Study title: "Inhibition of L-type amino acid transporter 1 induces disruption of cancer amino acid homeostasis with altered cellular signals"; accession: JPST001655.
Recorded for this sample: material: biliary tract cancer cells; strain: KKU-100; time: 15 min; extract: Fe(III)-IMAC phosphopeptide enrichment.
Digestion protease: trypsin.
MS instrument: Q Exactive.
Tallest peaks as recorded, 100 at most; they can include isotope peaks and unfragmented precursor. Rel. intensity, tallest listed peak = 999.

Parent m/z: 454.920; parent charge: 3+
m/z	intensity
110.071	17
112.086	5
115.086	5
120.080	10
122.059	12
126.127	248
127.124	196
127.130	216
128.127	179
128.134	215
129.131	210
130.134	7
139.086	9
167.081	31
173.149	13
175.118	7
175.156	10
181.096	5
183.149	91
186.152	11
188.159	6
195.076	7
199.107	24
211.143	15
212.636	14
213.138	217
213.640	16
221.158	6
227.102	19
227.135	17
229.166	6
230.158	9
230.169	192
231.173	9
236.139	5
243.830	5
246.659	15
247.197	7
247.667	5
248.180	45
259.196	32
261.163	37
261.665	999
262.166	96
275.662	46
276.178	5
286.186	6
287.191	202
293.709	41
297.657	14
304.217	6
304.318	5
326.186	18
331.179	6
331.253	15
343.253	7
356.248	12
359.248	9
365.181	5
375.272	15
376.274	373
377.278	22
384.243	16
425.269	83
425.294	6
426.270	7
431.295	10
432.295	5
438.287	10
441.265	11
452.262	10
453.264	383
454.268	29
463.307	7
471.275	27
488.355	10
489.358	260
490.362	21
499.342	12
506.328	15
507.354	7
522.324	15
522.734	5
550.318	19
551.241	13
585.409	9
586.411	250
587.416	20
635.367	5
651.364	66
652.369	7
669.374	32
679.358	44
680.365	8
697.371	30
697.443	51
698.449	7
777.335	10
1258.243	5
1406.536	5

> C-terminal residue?
K, lysine.

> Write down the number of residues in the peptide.
A total of 8 residues.

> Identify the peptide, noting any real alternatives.
[+229.1629]-GPS[+79.9663]PEPLK[+229.1629]
Confidence in the match: 0.99

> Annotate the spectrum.
453.264 [b3-H3PO4] | 376.274 [y1] | 489.358 [y2] | 586.411 [y3] | 126.127 [tag reporter] | 127.130 [tag reporter] | 128.134 [tag reporter] | 129.131 [tag reporter] | 287.191 [b1] | 127.124 [tag reporter] | 230.169 [tag ion] | 128.127 [tag reporter] | 183.149 [internal PL-CO] | 697.443 [y4-H2O] | 679.358 [b5-H3PO4] | 293.709 [y3²⁺] | 259.196 [a1] | 454.268 [b3-H3PO4+i] | 199.107 [internal PE-CO] | 377.278 [y1+i] | 490.362 [y2+i] | 587.416 [y3+i] | 227.102 [internal PE] | 550.318 [b4-H3PO4] | 384.243 [b2] | 211.143 [internal PL] | 551.241 [b3] | 356.248 [a2] | 441.265 [y6-H3PO4²⁺] | 777.335 [b5] | 359.248 [y1-NH3] | 231.173 [tag ion+i] | 680.365 [b5-H3PO4+i] | 130.134 [tag reporter] | 698.449 [y4-H2O+i]

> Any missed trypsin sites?
There are none.

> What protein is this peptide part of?
Centromere protein I (CENPI, Q92674), residues 282 to 289.